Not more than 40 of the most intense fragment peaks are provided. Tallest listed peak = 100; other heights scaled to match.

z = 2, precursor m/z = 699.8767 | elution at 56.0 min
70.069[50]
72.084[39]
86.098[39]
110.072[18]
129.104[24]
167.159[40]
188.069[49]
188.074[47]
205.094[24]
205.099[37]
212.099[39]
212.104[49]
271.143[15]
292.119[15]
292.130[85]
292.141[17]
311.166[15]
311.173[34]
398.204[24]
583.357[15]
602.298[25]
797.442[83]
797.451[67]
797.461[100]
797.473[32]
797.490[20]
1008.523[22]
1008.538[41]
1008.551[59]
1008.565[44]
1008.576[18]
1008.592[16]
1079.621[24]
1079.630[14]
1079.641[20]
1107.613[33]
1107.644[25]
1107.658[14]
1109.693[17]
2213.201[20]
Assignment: REIAIDVPNVSW (high)
PTMs: none; Molecular formula: C63H99N17O19; Calculated monoisotopic mass: 1397.7303 Da; Bonds covered: 5 of 11; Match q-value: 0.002; Source protein: ATPase family gene 2 protein homolog A (AFG2A, Q8NB90); Organism: Homo sapiens; Neutral mass: 1397.739 Da; Order not shown by the fragments: R1-I5, D6-V7, P8-N9
Fragment assignments:
imm(L/I)	86.10
y1	205.10
y2	292.13
int(VPN)	311.17
int(PNVS)	398.20
b5	583.36
y5	602.30
b7	797.45
b9	1008.55
a10	1079.62
b10	1107.61

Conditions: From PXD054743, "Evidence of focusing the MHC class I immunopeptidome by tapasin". Sample species: Homo sapiens. Conditions of this sample: strain: LCL 721.220; material: B-lymphoblast cell line; genotype: HLA-B*44:02 with tapasin; extract: MHC class I immunoaffinity purified peptides, acid eluted; fraction: 7. Digestion: none; peptides measured without protease treatment. Measured on TripleTOF 5600.